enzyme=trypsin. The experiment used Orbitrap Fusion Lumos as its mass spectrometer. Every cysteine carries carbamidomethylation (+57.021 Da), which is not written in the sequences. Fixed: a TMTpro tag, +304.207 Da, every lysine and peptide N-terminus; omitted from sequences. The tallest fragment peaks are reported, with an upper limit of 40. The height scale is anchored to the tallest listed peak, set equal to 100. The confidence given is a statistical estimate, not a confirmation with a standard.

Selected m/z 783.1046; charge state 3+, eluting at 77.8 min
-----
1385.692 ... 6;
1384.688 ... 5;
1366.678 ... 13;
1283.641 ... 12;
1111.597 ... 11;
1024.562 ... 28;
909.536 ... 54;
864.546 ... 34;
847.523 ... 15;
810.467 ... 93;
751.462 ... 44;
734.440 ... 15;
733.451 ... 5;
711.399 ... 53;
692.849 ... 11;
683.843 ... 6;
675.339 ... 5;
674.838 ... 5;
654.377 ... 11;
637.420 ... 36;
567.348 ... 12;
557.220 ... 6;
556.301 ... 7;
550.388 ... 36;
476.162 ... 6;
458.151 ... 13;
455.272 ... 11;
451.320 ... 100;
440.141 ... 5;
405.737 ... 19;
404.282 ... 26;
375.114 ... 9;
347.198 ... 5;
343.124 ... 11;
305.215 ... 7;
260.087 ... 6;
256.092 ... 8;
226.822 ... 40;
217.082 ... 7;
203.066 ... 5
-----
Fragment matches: 451.320 -> y1 | 810.467 -> b5 | 909.536 -> b6 | 711.399 -> b4 | 751.462 -> y4 | 550.388 -> y2 | 637.420 -> y3 | 864.546 -> y5 | 1024.562 -> b7 | 404.282 -> b1 | 734.440 -> y4-NH3 | 847.523 -> y5-NH3 | 1366.678 -> b11-H2O | 567.348 -> b2 | 1283.641 -> b10 | 654.377 -> b3 | 1111.597 -> b8 | 375.114 -> N[+0.9840]SGD internal | 217.082 -> DT internal | 305.215 -> cleaved tag | 260.087 -> N[+0.9840]SG internal | 1385.692 -> b11 iso1 | 203.066 -> N[+0.9840]S internal | 1384.688 -> b11 | 733.451 -> y4-H2O
Candidate sequences:
* VYSGVVN[+0.9840]SGDTVLNSVK	secure
Modifications: deamidation on N7; Monoisotopic mass: 2346.2928 Da; Mass error: -0.3 ppm; Matched intensity: 80%; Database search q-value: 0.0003; Measured neutral mass: 2346.292 Da; Residues whose order the peaks leave open: G9-D10